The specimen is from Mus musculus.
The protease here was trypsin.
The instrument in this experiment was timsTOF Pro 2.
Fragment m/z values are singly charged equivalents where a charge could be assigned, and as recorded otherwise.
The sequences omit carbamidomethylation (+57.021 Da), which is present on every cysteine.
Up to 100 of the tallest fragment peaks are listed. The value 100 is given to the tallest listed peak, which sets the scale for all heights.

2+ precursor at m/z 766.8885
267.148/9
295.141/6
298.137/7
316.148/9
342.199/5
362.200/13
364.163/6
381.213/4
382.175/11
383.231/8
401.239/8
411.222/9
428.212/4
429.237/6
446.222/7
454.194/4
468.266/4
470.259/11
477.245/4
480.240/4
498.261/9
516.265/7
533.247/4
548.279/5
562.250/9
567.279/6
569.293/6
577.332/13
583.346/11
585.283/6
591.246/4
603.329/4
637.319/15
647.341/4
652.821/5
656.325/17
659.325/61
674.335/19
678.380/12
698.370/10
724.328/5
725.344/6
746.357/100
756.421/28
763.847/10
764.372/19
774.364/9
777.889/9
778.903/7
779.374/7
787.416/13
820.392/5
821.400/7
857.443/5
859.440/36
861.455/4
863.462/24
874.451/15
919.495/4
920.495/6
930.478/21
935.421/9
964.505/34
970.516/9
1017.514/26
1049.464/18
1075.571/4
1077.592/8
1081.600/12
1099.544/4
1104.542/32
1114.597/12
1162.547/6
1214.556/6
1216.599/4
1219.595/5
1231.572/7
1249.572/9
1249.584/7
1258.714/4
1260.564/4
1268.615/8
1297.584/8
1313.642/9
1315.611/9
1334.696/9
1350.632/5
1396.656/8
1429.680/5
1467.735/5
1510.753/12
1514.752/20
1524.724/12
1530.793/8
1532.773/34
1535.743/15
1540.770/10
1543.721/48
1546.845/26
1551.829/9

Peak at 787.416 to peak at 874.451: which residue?
The gap comes to 87.035. The residue that fits is serine (S), residue mass 87.032.

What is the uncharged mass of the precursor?
Multiplying (m/z − 1.00728) by 2 gives a neutral mass of 1531.762 Da.

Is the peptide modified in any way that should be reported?
None to report.

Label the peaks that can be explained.
298.14 = b3-H2O; 316.15 = b3; 401.24 = a4; 411.22 = b4-H2O; 429.24 = b4; 498.26 = b5-H2O; 516.27 = b5; 585.28 = b6-H2O; 656.33 = b7-H2O; 659.33 = y5; 674.34 = b7; 746.36 = y6; 787.42 = b8; 859.44 = y7; 874.45 = b9; 930.48 = y8; 1017.51 = y9; 1104.54 = y10; 1532.77 = prec

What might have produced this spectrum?
LDSLSSAISPSWNR
Match probability: 99%

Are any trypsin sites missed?
There are none.

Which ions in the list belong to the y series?
y5, y6, y7, y8, y9 and y10.

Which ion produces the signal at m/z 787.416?
At m/z 787.416 the ion is b8, which denotes the first 8 residues (LDSLSSAI), charge 1+.